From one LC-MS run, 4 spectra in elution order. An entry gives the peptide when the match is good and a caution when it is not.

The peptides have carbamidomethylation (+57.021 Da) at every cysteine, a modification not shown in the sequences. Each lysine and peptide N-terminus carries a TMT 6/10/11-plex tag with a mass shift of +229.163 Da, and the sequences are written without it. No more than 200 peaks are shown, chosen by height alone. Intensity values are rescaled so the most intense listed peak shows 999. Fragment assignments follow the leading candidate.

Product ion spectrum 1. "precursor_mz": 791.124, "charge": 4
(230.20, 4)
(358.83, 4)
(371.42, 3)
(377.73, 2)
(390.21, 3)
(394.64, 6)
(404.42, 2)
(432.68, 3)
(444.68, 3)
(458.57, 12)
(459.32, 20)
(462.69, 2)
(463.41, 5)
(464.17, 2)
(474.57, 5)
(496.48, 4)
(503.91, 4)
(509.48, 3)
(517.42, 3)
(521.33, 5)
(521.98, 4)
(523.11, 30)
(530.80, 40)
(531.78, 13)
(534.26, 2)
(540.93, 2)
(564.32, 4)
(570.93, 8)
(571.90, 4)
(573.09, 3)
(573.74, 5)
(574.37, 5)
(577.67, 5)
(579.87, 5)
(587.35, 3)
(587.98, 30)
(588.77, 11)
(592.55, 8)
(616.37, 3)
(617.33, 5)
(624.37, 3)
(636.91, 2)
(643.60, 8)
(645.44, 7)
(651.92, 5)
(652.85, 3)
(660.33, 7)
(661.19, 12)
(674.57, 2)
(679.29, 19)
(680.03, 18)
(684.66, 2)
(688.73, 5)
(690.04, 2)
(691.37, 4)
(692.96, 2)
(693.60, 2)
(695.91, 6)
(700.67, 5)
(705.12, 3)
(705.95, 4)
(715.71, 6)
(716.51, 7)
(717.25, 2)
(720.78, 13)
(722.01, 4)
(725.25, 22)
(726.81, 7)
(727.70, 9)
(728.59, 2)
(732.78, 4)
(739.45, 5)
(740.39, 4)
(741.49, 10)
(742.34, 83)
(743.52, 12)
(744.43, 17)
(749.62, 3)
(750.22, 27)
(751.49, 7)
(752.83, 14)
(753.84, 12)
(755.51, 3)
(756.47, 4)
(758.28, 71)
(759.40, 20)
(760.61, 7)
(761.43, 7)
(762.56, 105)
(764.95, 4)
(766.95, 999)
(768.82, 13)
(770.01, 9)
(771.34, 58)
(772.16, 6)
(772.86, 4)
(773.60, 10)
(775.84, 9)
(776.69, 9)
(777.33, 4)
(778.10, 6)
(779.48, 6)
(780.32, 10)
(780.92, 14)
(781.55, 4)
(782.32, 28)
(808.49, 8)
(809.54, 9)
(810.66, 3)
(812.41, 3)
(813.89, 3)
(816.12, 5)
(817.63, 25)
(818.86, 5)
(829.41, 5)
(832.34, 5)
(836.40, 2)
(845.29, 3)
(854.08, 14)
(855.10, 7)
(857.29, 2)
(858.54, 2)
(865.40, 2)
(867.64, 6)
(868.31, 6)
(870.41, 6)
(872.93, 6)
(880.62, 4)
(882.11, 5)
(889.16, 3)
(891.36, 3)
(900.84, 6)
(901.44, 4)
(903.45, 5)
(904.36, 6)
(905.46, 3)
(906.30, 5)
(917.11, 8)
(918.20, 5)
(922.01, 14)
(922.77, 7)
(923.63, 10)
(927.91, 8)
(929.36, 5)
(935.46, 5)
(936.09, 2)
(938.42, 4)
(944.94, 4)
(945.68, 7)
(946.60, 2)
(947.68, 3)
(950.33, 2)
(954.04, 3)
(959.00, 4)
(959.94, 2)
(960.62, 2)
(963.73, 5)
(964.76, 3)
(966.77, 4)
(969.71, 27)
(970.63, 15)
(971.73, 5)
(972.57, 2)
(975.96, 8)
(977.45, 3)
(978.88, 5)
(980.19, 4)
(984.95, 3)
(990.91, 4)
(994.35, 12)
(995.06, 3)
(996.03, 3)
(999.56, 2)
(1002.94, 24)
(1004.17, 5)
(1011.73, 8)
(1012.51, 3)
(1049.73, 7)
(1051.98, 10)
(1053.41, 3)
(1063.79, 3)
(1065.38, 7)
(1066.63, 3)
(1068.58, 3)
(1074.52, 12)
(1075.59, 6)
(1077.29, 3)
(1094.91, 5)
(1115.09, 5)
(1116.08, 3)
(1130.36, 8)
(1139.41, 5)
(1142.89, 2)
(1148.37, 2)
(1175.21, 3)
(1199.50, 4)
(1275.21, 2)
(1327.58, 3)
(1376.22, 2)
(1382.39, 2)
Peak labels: 817.63 y5 | 530.80 y7^2 +RS | 725.25 y11^2 | 523.11 b5^2 | 587.98 b6^2 +E | 1002.94 b15-H3PO4^2 | 766.95 prec-H3PO4^4
Best match: EKAEEEGGS[+79.9663]EEEGSDRSPQESK
Posterior probability: 45%
Not ruled out: EKAEEEGGSEEEGSDRS[+79.9663]PQESK (confidence 25%); EKAEEEGGSEEEGS[+79.9663]DRSPQESK (confidence 20%); EKAEEEGGSEEEGSDRSPQES[+79.9663]K (confidence 5%)

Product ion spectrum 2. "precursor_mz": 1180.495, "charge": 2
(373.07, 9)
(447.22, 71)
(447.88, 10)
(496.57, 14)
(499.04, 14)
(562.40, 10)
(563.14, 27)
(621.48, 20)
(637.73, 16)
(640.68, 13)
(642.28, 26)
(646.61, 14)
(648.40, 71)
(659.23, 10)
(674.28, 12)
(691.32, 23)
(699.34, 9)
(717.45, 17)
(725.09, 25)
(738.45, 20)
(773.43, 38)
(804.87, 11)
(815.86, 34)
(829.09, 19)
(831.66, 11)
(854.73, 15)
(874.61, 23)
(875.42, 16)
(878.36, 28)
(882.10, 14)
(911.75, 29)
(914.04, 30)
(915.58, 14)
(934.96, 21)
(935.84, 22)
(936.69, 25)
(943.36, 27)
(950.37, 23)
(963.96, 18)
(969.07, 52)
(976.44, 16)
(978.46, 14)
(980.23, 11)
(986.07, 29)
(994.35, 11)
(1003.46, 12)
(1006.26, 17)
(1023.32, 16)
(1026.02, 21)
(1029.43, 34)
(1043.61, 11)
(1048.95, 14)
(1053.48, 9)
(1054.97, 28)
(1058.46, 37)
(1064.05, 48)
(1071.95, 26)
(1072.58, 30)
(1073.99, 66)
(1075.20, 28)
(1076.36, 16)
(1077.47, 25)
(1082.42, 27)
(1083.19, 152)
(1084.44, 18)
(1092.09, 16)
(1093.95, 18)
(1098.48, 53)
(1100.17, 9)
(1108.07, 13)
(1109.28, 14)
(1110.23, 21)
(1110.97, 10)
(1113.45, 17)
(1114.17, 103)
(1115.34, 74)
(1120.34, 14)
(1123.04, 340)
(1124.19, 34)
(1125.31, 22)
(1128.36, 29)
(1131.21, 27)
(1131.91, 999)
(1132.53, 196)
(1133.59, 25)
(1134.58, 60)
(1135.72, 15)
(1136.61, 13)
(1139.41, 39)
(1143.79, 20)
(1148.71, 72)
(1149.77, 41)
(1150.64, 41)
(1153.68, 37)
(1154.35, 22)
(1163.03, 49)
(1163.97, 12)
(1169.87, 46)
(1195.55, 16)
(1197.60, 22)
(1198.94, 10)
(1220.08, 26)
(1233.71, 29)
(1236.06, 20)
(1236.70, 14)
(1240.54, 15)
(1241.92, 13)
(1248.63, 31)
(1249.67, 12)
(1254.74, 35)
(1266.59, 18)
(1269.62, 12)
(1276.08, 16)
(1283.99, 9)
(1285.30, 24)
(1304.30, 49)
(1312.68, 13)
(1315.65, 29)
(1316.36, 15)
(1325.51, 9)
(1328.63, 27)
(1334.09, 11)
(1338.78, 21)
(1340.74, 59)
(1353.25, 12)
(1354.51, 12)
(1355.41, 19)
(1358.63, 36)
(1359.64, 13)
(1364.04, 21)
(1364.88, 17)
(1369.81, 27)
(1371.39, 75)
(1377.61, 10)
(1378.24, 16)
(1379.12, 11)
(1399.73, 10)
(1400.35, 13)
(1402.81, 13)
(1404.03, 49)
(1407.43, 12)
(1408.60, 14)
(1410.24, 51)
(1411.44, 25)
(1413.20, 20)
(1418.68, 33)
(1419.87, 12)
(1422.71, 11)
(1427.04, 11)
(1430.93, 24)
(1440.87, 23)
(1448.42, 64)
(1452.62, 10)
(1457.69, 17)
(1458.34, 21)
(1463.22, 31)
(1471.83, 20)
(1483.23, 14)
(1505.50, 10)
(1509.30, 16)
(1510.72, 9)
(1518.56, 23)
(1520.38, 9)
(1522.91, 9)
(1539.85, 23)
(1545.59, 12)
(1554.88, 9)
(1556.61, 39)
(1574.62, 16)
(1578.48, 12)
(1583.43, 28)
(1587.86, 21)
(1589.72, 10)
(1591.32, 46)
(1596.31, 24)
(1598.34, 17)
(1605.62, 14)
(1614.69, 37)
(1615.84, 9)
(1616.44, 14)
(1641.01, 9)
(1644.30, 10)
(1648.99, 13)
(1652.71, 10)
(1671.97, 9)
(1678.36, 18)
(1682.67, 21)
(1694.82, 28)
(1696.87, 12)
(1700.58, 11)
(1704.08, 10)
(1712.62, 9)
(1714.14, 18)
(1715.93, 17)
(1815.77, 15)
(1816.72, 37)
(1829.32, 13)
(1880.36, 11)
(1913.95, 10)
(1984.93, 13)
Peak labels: 691.32 y4 | 648.40 b4 | 1132.53 y8-NH3 | 1233.71 y9-NH3 | 1614.69 y12-H3PO4 | 1694.82 y12-H2O | 1816.72 y14-H3PO4 | 1082.42 a7 | 1131.91 prec-H3PO4^2 | 1133.59 y8-NH3 isotope | 1615.84 y12-H3PO4 isotope
Best match: ESSDS[+79.9663]T[+79.9663]NTTIEDEDAK
Posterior probability: 45%
Not ruled out: ESSDSTNT[+79.9663]T[+79.9663]IEDEDAK (confidence 20%); ESSDS[+79.9663]TNT[+79.9663]TIEDEDAK (confidence 15%); ESSDST[+79.9663]NT[+79.9663]TIEDEDAK (confidence 5%); something else (confidence 15%)

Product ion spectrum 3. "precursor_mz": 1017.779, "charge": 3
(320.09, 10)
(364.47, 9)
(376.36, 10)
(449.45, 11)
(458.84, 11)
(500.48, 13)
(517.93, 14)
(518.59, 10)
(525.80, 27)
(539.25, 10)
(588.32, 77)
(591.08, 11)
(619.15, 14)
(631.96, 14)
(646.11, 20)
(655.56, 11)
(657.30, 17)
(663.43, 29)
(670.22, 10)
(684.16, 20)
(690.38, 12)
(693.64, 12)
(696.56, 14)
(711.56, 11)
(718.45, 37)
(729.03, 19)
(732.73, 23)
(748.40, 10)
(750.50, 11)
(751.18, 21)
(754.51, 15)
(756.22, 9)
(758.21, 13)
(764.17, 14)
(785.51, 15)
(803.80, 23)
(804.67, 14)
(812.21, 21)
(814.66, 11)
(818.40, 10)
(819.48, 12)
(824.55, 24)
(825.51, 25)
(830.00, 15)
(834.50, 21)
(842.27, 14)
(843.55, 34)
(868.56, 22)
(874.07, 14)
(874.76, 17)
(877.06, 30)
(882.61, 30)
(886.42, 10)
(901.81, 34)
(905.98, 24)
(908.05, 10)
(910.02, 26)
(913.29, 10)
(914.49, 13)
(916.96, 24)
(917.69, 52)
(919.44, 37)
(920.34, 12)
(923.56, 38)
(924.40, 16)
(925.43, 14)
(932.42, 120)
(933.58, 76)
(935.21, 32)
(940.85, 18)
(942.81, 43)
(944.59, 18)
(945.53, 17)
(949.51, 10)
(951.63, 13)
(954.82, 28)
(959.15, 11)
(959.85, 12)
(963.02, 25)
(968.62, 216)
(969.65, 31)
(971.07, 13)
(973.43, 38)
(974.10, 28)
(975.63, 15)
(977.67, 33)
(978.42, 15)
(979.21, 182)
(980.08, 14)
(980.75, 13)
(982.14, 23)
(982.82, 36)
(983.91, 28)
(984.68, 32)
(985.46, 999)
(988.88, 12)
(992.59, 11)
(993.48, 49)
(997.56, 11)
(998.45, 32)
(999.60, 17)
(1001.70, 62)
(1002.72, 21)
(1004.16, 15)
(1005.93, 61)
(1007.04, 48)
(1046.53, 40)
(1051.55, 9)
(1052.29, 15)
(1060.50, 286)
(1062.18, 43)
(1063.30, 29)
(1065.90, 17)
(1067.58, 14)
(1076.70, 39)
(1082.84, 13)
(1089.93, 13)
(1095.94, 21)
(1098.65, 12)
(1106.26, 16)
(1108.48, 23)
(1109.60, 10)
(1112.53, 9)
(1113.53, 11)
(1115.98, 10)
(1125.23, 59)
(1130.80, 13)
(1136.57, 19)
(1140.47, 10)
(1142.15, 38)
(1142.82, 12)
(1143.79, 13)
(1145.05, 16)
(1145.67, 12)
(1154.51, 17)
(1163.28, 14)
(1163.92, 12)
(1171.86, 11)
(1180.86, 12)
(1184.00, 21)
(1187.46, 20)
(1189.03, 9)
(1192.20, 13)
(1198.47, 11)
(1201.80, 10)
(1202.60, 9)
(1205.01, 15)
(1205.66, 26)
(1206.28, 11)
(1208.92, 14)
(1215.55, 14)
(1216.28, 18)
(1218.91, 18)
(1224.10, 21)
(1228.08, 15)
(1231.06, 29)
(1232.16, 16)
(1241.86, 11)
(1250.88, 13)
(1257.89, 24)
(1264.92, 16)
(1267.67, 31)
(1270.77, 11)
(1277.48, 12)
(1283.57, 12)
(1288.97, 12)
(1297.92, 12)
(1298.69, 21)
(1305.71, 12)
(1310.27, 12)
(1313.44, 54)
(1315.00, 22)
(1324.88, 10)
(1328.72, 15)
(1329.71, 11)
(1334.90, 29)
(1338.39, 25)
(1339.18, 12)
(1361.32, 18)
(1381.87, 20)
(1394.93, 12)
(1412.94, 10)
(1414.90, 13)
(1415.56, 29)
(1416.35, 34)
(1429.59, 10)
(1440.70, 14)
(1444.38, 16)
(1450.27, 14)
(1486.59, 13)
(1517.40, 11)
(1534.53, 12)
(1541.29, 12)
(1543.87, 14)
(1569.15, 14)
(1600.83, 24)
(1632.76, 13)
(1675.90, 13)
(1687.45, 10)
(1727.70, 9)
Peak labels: 1298.69 y13 | 954.82 y23^2 | 1060.50 y26^2 +PGG | 932.42 b6 | 963.02 y25-H3PO4^2 | 834.50 b6-H3PO4 | 979.21 b23-H3PO4^2 or y9-NH3 | 985.46 prec-H3PO4^3 | 933.58 b6 isotope
Best match: TS[+79.9663]SFAEPGGGGGGGGGGPGGSASGPGGT[+79.9663]GGGK
Posterior probability: 30%
Not ruled out: TSS[+79.9663]FAEPGGGGGGGGGGPGGSASGPGGT[+79.9663]GGGK (confidence 25%); T[+79.9663]SSFAEPGGGGGGGGGGPGGSASGPGGT[+79.9663]GGGK (confidence 15%); TS[+79.9663]SFAEPGGGGGGGGGGPGGSAS[+79.9663]GPGGTGGGK (confidence 10%); something else (confidence 20%)

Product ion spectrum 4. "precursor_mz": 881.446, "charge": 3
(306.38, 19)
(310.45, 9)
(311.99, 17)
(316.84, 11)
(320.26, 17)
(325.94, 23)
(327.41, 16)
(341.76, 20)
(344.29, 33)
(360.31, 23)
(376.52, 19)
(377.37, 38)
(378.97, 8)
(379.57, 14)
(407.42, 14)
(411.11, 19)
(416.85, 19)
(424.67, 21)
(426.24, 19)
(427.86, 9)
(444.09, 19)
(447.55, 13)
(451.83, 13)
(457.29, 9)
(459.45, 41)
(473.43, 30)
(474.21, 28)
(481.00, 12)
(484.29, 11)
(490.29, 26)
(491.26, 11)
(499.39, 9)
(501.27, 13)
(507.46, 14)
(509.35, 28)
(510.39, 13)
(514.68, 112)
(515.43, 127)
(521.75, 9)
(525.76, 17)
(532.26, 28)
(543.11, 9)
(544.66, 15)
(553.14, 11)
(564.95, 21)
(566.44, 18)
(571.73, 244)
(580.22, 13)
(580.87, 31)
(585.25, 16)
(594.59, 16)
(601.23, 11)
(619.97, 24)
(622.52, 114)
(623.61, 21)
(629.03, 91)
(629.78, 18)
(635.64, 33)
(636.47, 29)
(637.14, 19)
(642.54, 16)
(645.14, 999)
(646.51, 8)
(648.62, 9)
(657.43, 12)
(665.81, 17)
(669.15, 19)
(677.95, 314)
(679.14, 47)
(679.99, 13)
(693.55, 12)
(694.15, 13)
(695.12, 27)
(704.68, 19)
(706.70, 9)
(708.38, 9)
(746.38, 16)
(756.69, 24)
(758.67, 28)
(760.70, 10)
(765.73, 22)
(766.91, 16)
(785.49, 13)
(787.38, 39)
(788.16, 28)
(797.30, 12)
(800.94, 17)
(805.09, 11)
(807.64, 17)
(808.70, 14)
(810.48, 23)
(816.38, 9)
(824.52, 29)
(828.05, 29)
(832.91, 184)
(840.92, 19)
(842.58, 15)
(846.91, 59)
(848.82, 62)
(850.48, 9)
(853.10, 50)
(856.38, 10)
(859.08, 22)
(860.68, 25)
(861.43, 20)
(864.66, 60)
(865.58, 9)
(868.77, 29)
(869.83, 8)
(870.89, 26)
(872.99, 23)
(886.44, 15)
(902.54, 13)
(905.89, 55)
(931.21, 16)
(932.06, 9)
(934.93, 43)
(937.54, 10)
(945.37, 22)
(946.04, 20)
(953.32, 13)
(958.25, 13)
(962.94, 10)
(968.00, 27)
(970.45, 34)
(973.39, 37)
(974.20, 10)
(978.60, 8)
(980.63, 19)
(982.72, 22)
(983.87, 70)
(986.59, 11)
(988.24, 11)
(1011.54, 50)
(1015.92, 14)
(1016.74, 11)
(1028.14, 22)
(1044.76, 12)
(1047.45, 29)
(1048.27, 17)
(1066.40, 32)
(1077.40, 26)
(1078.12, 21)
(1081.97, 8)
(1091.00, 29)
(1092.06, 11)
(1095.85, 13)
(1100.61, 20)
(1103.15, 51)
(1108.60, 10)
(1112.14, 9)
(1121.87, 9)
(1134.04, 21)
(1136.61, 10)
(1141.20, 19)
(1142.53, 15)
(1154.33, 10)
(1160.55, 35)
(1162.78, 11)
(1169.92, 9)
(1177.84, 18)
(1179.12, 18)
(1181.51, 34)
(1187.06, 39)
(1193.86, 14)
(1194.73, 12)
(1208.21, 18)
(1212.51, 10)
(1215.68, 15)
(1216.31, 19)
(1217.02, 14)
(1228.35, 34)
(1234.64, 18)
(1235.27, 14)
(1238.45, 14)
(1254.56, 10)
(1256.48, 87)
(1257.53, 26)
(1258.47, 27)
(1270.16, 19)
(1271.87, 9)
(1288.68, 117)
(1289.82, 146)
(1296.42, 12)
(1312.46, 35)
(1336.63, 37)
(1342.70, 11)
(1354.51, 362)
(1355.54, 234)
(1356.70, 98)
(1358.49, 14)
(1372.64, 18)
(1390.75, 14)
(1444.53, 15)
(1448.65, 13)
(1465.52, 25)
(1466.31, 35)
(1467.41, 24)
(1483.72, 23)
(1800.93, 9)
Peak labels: 377.37 y3 +SDR | 490.29 y4 +L | 1160.55 y10 | 1354.51 y12 +PP | 677.95 y12^2 | 1483.72 y13 +E | 905.89 y16^2 +LTI | 509.35 b3 +AAH | 622.52 b4 +L | 1288.68 b10 | 645.14 b10^2 | 1256.48 y12-H3PO4 | 1028.14 b18-H3PO4^2 | 344.29 a2 | 571.73 b9-H2O^2 or y10-H2O^2 | 629.03 y12-H3PO4^2 or y11^2 | 491.26 y4 isotope | 510.39 b3 isotope | 623.61 b4 isotope | 1355.54 y12 isotope
Best match: AAHLPLLTIEPPSDSS[+79.9663]VDLSDR
Posterior probability: 45%
Not ruled out: AAHLPLLTIEPPSDS[+79.9663]SVDLSDR (confidence 35%); AAHLPLLTIEPPS[+79.9663]DSSVDLSDR (confidence 15%)

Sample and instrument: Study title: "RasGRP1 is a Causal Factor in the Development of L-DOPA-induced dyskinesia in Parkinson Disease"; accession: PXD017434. The biological material was derived from Mus musculus. The study asks how striatal RasGRP1 contributes to L-DOPA-induced dyskinesia in a 6-hydroxydopamine lesioned mouse model of Parkinson disease. Striatum from wild type and RasGRP1 knockout mice treated with L-DOPA was analysed by TMT-labelled phosphoproteomics, with both genotypes multiplexed in each plex. Experimental condition: material: striatum; treatment: L-DOPA; extract: phosphopeptide enrichment (Fe-NTA). The proteins underwent trypsin digestion. The spectra come from Orbitrap Fusion, and fragmentation was by CID. Fragment masses are of low resolution, good to about 0.5 m/z.